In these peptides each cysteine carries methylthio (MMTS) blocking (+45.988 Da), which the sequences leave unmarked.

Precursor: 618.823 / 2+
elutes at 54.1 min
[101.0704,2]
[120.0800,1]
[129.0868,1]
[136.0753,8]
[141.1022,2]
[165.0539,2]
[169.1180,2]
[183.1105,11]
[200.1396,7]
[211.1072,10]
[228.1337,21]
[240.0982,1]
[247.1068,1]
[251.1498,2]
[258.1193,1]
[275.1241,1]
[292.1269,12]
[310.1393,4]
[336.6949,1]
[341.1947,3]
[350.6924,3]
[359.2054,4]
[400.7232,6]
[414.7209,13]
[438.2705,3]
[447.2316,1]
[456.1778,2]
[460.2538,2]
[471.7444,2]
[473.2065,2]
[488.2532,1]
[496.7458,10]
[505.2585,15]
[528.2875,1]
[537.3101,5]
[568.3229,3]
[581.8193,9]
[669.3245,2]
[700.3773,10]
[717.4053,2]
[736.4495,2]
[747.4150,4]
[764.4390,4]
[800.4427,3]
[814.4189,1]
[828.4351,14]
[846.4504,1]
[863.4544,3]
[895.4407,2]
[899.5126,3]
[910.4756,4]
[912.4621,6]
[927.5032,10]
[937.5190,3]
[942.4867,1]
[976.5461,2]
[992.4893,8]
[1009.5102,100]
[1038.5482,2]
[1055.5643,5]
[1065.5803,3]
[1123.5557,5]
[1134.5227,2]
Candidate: LNPSRPVYQY (very strong, 99%)
Modifications: none | Formula: C57H85N15O16 | Observed mass: 1235.631 Da | Peptide ends: one end was not made by the enzyme | Stretches of unproven order: S4-R5, P6-V7
Assignments: 310.1393 [y2], 473.2065 [y3], 669.3245 [y5], 912.4621 [y7], 1009.5102 [y8], 505.2585 [y8++], 1123.5557 [y9], 228.1337 [b2], 568.3229 [b5], 764.4390 [b7], 927.5032 [b8], 1055.5643 [b9], 528.2875 [b9++], 292.1269 [y2-H2O], 456.1778 [y3-NH3], 895.4407 [y7-NH3], 992.4893 [y8-NH3], 496.7458 [y8-NH3++], 211.1072 [b2-NH3], 747.4150 [b7-NH3], 910.4756 [b8-NH3], 1038.5482 [b9-NH3], 200.1396 [a2], 736.4495 [a7], 899.5126 [a8], 341.1947 [PSR internal], 488.2532 [PVYQ internal], 700.3773 [PSRPVY internal], 101.0704 [imm. Q], 136.0753 [imm. Y]

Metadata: Sample: Paramecium triaurelia. The proteins were cleaved with trypsin. MS used: LTQ Orbitrap Elite.